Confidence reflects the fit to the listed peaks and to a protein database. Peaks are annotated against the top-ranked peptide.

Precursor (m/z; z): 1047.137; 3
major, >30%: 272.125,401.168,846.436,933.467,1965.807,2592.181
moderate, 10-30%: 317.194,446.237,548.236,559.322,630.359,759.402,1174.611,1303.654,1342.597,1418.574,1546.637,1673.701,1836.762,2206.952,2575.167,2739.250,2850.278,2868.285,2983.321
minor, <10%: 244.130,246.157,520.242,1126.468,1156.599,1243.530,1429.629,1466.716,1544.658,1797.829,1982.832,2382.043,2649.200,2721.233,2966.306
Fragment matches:
- y2, 246.16
- y3, 317.19
- y4, 446.24
- y5, 559.32
- y6, 630.36
- y7, 759.40
- y8, 846.44
- y9, 933.47
- y11, 1174.61
- y12, 1303.65
- y13, 1466.72
- y16, 1797.83
- y21, 2382.04
- y23, 2592.18
- y24, 2739.25
- y25, 2868.29
- y26, 2983.32
- b2, 272.13
- b3, 401.17
- b4, 548.24
- b10, 1243.53
- b11, 1342.60
- b12, 1429.63
- b13, 1544.66
- b14, 1673.70
- b15, 1836.76
- b16, 1965.81
- b18, 2206.95
- y11-H2O, 1156.60
- y23-NH3, 2575.17
- y24-H2O, 2721.23
- y25-H2O, 2850.28
- y26-NH3, 2966.31
- a2, 244.13
- a4, 520.24
Best candidate: [+57.0215]-VDEFPLC[+57.0215]GHMVSDEYEQLSSEALEAAR
ID confidence: 80%
Not ruled out: VD[+57.0215]EFPLC[+57.0215]GHMVSDEYEQLSSEALEAAR [10%]; another sequence or form [10%]
Localization is not certain.
Source protein: Large ribosomal subunit protein uL16 (RPL10, P27635)

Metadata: This one is from Homo sapiens. The proteins had been digested by trypsin. The peptides were measured on Orbitrap Exploris 480. Processing: isotope clusters collapsed and converted to charge 1; other peaks left as measured.